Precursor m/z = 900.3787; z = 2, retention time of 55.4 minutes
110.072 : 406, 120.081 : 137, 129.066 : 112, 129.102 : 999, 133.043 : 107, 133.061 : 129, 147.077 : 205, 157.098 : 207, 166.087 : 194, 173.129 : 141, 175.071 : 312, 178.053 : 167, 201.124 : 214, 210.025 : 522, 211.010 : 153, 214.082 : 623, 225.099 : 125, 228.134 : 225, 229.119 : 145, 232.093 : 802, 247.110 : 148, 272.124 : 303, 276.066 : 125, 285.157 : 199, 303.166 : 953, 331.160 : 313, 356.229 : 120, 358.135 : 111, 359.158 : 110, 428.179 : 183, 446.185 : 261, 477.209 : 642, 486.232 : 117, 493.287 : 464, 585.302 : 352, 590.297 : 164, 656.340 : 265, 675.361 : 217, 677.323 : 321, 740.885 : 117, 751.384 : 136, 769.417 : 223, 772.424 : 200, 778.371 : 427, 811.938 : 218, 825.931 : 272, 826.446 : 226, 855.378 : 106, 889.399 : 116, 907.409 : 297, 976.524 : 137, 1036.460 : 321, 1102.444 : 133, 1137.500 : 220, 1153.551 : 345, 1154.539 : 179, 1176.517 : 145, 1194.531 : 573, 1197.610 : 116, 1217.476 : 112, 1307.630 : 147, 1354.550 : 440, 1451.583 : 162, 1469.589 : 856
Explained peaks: 166.087: y1 | 477.209: y4 | 590.297: y5 | 677.323: y6 | 778.371: y7 | 907.409: y8 | 1036.460: y9 | 1137.500: y10 | 1194.531: y11 | 1354.550: y12 | 1469.589: y13 | 175.071: b2 | 232.093: b3 | 331.160: b4 | 446.185: b5 | 889.399: y8-H2O | 1176.517: y11-H2O | 1451.583: y13-H2O | 214.082: b3-H2O | 428.179: b5-H2O | 147.077: a2 | 303.166: a4 | 129.102: int GV-CO | 157.098: int GV | 173.129: int SL-CO | 201.124: int SL | 225.099: int HS | 272.124: int GVD | 276.066: int DC(cam) | 359.158: int SGVD | 110.072: Imm-H | 120.081: Imm-F | 133.043: Imm-C(cam)
Call: SSGVDC(cam)GTEETSLHSSF (fairly high, 90%)
Modified residues: carbamidomethylation on C6
Molecular formula: C72H110N20O32S
Calculated mass: 1798.7316 Da
Cleavages seen: 13 of 16
Source protein: Syntaphilin (SNPH, O15079)

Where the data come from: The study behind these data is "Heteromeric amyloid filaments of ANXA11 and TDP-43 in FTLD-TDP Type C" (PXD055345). This one is from Homo sapiens. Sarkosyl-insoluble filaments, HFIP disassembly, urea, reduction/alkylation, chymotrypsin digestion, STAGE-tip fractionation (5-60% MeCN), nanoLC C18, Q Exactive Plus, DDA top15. Conditions of this sample: material: prefrontal cortex, sarkosyl-insoluble filament extract; clinical group: FTLD-TDP type C; extract: sarkosyl-insoluble, chymotrypsin digest; fraction: 1. Protease for the digest: chymotrypsin. MS/MS on Q Exactive Plus, fragmentation by HCD.